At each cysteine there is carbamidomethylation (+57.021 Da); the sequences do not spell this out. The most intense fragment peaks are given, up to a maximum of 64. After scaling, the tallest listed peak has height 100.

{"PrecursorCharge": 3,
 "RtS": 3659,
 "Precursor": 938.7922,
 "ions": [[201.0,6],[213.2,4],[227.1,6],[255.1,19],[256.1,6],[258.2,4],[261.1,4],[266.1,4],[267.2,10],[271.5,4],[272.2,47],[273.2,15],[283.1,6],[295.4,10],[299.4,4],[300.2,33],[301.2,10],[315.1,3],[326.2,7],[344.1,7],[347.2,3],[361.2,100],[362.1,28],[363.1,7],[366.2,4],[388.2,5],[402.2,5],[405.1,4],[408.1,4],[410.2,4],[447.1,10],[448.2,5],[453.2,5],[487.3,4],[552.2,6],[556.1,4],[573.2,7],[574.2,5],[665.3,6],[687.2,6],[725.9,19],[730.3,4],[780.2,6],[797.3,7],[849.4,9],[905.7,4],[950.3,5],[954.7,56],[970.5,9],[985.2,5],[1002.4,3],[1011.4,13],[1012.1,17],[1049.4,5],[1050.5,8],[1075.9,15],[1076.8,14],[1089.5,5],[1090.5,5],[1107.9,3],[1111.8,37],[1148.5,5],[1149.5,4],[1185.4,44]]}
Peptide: WLFFAENPSSADTYRETIIPDWR
Certainty: 0.90
PTMs: none; Monoisotopic mass: 2813.3449 Da; Precursor error: +3.5 ppm; Bonds covered: 8 of 22; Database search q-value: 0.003; From protein: Putative ribosomal N-acetyltransferase YdaF (ydaF, P96579); Location: 37-59; Protein's organism: Bacillus subtilis
Ions assigned:
a2: 272.2
b2: 300.2
y2: 361.2
y2 13C: 362.1
b3: 447.1
y4: 573.2
b5: 665.3
y11++: 725.9
y15++: 905.7
y17++ or y8-H2O: 1011.4
y18++: 1075.9
y9: 1185.4

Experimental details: In terms of species, the sample is from Bacillus subtilis subsp. subtilis NCIB 3610 = ATCC 6051 = DSM 10. The sample: strain: NCIB 3610; material: pellicle biofilm cells; time: 28 h. The protein sample was treated with trypsin for digestion. The fragmentation method was HCD. Fragment m/z values are accurate only to about 0.5.